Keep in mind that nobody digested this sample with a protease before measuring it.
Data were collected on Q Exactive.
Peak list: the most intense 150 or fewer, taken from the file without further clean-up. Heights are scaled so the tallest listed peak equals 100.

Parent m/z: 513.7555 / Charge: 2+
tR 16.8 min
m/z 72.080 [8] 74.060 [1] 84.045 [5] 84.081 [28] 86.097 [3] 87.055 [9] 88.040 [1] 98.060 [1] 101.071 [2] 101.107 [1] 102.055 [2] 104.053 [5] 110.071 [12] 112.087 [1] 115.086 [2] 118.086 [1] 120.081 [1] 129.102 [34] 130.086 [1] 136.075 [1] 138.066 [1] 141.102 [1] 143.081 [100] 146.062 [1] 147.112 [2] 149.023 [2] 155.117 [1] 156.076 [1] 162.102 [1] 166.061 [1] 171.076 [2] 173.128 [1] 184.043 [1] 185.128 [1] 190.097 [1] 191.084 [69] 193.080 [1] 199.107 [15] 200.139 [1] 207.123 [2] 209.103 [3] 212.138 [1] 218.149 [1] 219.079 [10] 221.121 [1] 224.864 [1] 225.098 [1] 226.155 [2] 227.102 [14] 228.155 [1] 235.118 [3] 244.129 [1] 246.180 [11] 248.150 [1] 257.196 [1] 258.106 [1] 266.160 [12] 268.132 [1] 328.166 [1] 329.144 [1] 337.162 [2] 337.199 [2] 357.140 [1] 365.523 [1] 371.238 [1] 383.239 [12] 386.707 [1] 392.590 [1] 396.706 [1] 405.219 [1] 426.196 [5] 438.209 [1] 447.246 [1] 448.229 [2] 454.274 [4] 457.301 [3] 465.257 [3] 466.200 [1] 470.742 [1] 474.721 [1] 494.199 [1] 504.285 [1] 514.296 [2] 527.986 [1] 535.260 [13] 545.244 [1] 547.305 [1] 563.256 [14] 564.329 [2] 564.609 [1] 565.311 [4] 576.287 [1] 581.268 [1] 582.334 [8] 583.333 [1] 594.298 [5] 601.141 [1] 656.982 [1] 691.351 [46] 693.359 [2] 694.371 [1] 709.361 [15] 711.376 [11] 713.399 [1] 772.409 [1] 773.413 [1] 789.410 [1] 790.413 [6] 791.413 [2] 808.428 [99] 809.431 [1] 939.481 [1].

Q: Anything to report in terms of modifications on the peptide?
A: No modifications to list.

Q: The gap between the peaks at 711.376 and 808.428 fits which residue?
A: That is a gap of 97.052, so it matches proline (P) (residue mass 97.053).

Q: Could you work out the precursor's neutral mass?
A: 1025.496 Da, obtained as 2 × (m/z − 1.00728).

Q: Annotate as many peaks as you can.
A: 808.428 y7, 191.084 a2, 691.351 internal PEQAHK, 84.081 imm. K-NH3, 199.107 internal PE-CO, 563.256 internal PEQAH, 227.102 internal PE, 110.071 imm. H, 383.239 y3, 266.160 internal HK, 711.376 y6, 246.180 y2, 219.079 b2, 72.080 imm. V, 582.334 y5, 790.413 y7-H2O, 426.196 internal PEQA, 84.045 imm. E-H2O, 104.053 imm. M, 454.274 y4, 565.311 y5-NH3, 465.257 internal QAHK, 209.103 internal AH, 101.071 imm. Q, 337.199 internal AHK, 102.055 imm. E, 791.413 y7-H2O isotope, 337.162 internal QAH, 693.359 y6-H2O, 101.107 imm. K, 118.086 y1, 466.200 internal EQAH, 258.106 internal EQ, 329.144 internal EQA, 809.431 y7 isotope, 583.333 y5 isotope

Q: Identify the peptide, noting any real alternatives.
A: SMPEQAHKV
Conf.: near certain, 99%